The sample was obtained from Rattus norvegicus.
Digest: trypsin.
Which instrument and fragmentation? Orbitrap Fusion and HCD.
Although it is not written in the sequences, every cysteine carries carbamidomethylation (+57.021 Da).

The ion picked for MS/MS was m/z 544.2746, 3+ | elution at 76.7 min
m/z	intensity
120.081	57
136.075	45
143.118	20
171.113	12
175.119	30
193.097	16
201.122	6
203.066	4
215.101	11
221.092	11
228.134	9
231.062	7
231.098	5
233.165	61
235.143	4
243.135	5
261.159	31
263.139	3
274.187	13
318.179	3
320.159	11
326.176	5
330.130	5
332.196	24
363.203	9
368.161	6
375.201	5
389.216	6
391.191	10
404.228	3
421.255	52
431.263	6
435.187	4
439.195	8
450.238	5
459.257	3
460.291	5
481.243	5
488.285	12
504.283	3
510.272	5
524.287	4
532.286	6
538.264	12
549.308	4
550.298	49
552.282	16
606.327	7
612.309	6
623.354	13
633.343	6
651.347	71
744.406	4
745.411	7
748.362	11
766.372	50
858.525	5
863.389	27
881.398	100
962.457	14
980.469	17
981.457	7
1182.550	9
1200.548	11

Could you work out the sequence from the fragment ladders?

The precursor has m/z 544.2746 and charge 3+, which gives a neutral mass of 1629.802 Da.

The y series is read from the C-terminus and starts from water plus a proton (19.018):
y1 175.119: +156.101 = R
y2 274.187: +99.068 = V
y3 421.255: +147.068 = F
y4 550.298: +129.043 = E
y6 766.372: +216.074 = a gap, perhaps D + T, or E + S
y7 881.398: +115.026 = D
y(n) 1200.548: +319.150 = a gap, perhaps R + Y
MH+ - last y ion: 430.26 = a gap, not read here

Series: b; read from: N-terminus; start: a proton (1.007):
b2 261.159: +260.152 = a gap, perhaps F + L/I
b3 332.196: +71.037 = A
b4 431.263: +99.067 = V
b5 488.285: +57.022 = G
b6 651.347: +163.062 = Y
b(n) 980.469: +329.122 = a gap, not read here

From b 651.347, y 881.398 and the neutral mass: 99.07 = V
From b 980.469, y 766.372 and the neutral mass: 115.02 = D
From b 980.469, y 550.298 and the neutral mass: 101.05 = T

So far the sequence reads <260.152>AVGYVDDTEFVR, with masses in place of the unread parts.

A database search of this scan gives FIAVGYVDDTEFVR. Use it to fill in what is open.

260.152: FI, 260.152 by calculation
Peptide mass: 1629.804 Da (calculated).

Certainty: secure, 99%
Peak identities:
120.081 imm. F
136.075 imm. Y
143.118 internal-AV-28
171.113 internal-AV
175.119 y1
193.097 internal-GY-28
203.066 internal-DD-28
215.101 internal-VD
221.092 internal-GY
228.134 internal-AVG
231.062 internal-DD
231.098 internal-TE
233.165 a2
235.143 internal-YV-28
261.159 b2
263.139 internal-YV
274.187 y2
320.159 internal-VGY
326.176 y5^2+
330.130 internal-VDD
332.196 b3
404.228 y3-17
421.255 y3
431.263 b4
435.187 internal-GYVD
460.291 a5
488.285 b5
532.286 y4-18
550.298 y4
623.354 a6
633.343 b6-18
651.347 b6
748.362 y6-18
766.372 y6
863.389 y7-18
881.398 y7
962.457 b9-18
980.469 b9
1182.550 y10-18
1200.548 y10